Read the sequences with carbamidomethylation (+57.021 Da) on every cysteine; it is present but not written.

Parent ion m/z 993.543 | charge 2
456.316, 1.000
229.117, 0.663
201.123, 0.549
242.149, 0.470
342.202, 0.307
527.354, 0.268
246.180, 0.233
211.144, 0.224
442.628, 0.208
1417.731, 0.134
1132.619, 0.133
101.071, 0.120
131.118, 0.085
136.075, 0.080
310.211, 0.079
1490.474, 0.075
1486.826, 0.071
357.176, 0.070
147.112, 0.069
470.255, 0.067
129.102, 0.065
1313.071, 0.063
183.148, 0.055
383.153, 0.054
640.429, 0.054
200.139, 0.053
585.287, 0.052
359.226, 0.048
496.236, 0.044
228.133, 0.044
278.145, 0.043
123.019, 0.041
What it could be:
1. DIIQVGDLAEYELAPLVK 99%
PTMs: none
Molecular formula: C91H148N20O29
Theoretical neutral mass: 1985.0721 Da
Bond coverage: 10 of 17
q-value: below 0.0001
Source protein: Uncharacterized protein (HMPREF9195_00387, A0AA87NRP8)
Observed mass: 1985.071 Da
Assignments: 101.07 -> immonium Q; 129.10 -> y1-H2O; 136.08 -> immonium Y; 147.11 -> y1; 183.15 -> int PL-CO; 200.14 -> int QV-CO; 201.12 -> a2; 211.14 -> int PL; 228.13 -> int QV; 229.12 -> b2; 242.15 -> int IQ; 246.18 -> y2; 310.21 -> int PLV; 342.20 -> b3; 357.18 -> int GDLA; 456.32 -> y4; 470.26 -> b4; 527.35 -> y5; 640.43 -> y6; 1132.62 -> y10; 1417.73 -> y13

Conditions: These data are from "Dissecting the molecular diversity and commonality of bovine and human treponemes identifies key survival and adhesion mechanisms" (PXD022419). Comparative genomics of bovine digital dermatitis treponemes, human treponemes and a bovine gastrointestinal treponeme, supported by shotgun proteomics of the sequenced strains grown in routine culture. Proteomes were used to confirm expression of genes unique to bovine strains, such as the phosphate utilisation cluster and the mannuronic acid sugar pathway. Conditions of this sample: material: cell pellet. The proteins underwent trypsin digestion. Instrument: Q Exactive.